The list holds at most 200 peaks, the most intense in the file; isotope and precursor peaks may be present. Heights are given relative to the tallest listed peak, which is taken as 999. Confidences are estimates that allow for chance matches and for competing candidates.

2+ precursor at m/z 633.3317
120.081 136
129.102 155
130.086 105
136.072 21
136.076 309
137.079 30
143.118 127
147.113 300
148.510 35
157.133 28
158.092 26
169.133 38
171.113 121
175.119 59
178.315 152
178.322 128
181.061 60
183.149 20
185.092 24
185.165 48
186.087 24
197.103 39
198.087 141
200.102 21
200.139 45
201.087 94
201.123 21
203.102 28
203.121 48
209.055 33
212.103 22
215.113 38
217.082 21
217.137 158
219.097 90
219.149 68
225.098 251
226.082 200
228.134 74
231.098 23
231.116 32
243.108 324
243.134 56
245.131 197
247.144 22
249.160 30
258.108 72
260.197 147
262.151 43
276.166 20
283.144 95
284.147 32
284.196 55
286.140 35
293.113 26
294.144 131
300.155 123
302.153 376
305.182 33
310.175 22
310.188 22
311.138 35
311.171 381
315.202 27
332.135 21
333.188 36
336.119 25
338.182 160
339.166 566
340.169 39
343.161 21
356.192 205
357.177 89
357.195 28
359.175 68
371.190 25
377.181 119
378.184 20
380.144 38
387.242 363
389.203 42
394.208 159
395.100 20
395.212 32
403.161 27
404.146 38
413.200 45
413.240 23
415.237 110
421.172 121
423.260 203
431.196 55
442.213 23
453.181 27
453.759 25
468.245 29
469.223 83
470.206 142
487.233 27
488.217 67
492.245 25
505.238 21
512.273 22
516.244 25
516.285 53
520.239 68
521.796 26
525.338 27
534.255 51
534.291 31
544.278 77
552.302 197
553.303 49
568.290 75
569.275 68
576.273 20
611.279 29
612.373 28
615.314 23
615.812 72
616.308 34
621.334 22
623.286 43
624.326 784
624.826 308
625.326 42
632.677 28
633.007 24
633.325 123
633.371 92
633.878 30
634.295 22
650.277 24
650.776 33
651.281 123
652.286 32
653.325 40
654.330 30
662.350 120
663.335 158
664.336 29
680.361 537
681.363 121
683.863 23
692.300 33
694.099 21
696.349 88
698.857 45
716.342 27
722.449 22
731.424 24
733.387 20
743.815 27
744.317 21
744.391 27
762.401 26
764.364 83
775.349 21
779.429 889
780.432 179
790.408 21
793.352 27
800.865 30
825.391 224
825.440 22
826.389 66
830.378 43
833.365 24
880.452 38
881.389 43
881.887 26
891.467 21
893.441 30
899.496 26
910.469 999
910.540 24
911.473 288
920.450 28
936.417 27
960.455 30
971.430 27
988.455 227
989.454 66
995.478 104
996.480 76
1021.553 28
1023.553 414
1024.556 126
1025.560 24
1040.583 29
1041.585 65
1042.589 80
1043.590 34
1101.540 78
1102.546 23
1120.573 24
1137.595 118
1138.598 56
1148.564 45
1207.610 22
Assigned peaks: 910.469 is y7; 779.429 is y6; 624.326 is prec-H2O++; 339.166 is b3-NH3; 680.361 is y5; 1023.553 is y8; 243.108 is b2; 136.076 is immonium Y; 624.826 is prec-H2O++ isotope; 147.113 is y1; 911.473 is y7 isotope; 225.098 is b2-H2O; 988.455 is b8-H2O; 825.391 is b7-H2O; 356.192 is b3; 423.260 is y3; 226.082 is b2-NH3; 552.302 is y4; 245.131 is int IM; 780.432 is y6 isotope; 338.182 is b3-H2O; 217.137 is int IM-CO; 663.335 is y5-NH3; 129.102 is y1-H2O; 260.197 is y2; 470.206 is b4-NH3; 1024.556 is y8 isotope; 421.172 is int QEY; 681.363 is y5 isotope; 662.350 is y5-H2O; 1137.595 is y9; 130.086 is y1-NH3; 357.177 is int VQE; 696.349 is b6-H2O; 469.223 is b4-H2O; 1101.540 is b9-H2O; 568.290 is b5-H2O; 228.134 is int NI; 258.108 is int QE; 359.175 is int NIM; 569.275 is b5-NH3; 520.239 is int VQEY; 488.217 is int MVQE; 826.389 is b7-H2O isotope; 989.454 is b8-H2O isotope; 1138.598 is y9 isotope; 534.255 is int QEYI; 553.303 is y4 isotope; 203.121 is int MV-CO; 200.139 is int NI-CO; 625.326 is prec-H2O++ 2nd isotope; 340.169 is b3-NH3 isotope; 215.113 is a2; 231.116 is int MV; 534.291 is y4-H2O; 893.441 is y7-NH3; 137.079 is immonium Y isotope; 664.336 is y5-NH3 isotope; 357.195 is b3 isotope; 487.233 is b4; 403.161 is int QEY-H2O; 293.113 is int EY; 762.401 is y6-NH3; 1120.573 is y9-NH3; 1025.560 is y8 2nd isotope; 1102.546 is b9-H2O isotope
First choice: QNIMVQEYIK
Posterior probability: 0.99
Other candidates: -
Molecular formula: C56H92N14O17S; Theoretical neutral mass: 1264.6486 Da; Mass error: +0.2 ppm; Intensity explained: 61%; Backbone bonds with an ion: 9 of 9; Measured neutral mass: 1264.649 Da; Residues the ladder does not order: none

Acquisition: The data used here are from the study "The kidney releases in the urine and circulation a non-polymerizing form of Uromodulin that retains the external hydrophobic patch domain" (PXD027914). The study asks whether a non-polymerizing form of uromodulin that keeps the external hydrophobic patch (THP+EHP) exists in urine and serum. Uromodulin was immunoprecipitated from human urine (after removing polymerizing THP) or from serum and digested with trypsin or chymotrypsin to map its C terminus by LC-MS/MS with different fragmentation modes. Sample conditions: organism: Homo sapiens; method: Orbitrap Fusion Lumos, trypsin digest, EThcD. enzyme=trypsin. Precursors were fragmented using HCD.